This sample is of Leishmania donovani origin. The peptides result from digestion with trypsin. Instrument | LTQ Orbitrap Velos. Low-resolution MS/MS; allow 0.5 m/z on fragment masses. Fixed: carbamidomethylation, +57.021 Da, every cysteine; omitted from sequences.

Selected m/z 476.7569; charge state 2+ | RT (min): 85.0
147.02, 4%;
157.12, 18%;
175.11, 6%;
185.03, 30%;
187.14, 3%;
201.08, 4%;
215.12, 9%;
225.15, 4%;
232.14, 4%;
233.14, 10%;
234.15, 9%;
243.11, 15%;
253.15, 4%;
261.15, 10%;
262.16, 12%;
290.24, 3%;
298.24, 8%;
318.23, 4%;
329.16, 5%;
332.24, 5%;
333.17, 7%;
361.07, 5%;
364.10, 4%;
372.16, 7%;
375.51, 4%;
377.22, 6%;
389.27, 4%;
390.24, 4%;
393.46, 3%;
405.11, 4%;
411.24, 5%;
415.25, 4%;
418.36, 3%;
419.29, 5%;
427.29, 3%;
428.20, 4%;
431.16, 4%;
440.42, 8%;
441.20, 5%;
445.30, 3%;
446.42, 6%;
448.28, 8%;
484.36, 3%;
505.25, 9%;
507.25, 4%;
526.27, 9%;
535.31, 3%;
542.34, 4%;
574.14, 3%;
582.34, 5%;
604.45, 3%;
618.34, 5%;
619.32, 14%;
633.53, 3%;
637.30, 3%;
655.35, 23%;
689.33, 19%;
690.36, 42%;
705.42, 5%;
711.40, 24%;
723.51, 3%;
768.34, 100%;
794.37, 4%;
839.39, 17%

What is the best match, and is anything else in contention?
LALEDYTK, 0.99

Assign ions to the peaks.
- y(1), 147.02
- a(2), 157.12
- b(2), 185.03
- b(3), 298.24
- y(3), 411.24
- b(4), 427.29
- y(4), 526.27
- b(5), 542.34
- y(5)-H2O, 637.30
- y(5), 655.35
- b(6), 705.42
- y(6), 768.34
- y(7), 839.39

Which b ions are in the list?
b2, b3, b4, b5 and b6.

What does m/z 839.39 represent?
The signal at m/z 839.39 is annotated y(7): the last 7 residues (ALEDYTK), charge 1+.

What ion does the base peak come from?
The identity of the m/z 768.34 peak is y(6): the last 6 residues (LEDYTK), charge 1+.

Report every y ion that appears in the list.
y1, y3, y4, y5, y6 and y7.